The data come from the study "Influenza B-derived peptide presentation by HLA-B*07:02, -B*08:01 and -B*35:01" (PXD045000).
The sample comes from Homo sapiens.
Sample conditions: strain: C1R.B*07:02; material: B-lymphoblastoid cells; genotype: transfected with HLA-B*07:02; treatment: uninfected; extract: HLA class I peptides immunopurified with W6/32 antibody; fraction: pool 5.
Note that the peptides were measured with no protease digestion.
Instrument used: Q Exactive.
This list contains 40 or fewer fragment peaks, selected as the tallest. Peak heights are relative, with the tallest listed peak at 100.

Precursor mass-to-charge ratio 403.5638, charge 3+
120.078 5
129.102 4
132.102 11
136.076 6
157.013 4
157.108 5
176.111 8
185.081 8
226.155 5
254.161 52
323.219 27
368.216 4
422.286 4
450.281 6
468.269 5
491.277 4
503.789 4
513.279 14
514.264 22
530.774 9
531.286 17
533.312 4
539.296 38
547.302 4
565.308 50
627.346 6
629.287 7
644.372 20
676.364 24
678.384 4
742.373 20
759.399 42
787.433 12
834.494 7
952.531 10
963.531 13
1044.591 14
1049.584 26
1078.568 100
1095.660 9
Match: RPPVDIRENL
Probability correct: 0.99
Mods: none; Elemental formula: C52H89N17O16; Calculated mass: 1207.6673 Da; Error: +1.9 ppm; Bonds covered: 8 of 9; Species: Homo sapiens; Order taken from the database: R1-P2
Ions assigned:
y1 132.102
b3 2+ 176.111
b2 254.161
a3 323.219
a4 422.286
b4 450.281
y4-H2O 513.279
y4-NH3 514.264
b9-NH3 2+ 530.774
y4 531.286
b9 2+ 539.296
b5-H2O 547.302
b5 565.308
y5-NH3 627.346
y5 644.372
y6-NH3 742.373
y6 759.399
b7 834.494
b8 963.531